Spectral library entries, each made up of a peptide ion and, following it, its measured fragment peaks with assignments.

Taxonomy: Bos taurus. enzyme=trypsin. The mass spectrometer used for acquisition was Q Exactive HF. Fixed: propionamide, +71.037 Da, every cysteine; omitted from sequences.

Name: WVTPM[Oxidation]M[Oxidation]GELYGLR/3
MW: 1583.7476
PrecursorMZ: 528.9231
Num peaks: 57
110.071 13
110.805 11
115.087 11
120.081 35
129.102 20
136.075 36 imm(Y)
147.113 15
150.415 14
158.759 11
159.092 27 imm(W)
166.086 14
169.097 12
170.060 14
175.119 28 y1
183.113 37
186.125 23
197.128 14
201.124 100
211.107 14
212.103 16
212.959 22
212.979 15
217.097 42
229.118 23
241.134 19
245.095 20
258.160 44 a2
275.144 15
286.154 24 b2
316.149 15
330.180 26
331.684 13
345.225 48 y3
361.586 13
387.201 23 b3
401.217 87
405.220 17
405.715 25
414.224 61
414.725 61
416.228 24
429.214 18
508.287 81 y4
520.237 37
526.778 25
549.276 25
567.786 23 y10-CH4SO++
576.817 21
599.783 21 y10++
621.373 62 y5
633.329 26
662.357 27
730.390 28
807.432 21 y7
827.440 35
843.241 11
1566.534 12
Probability correct: 99%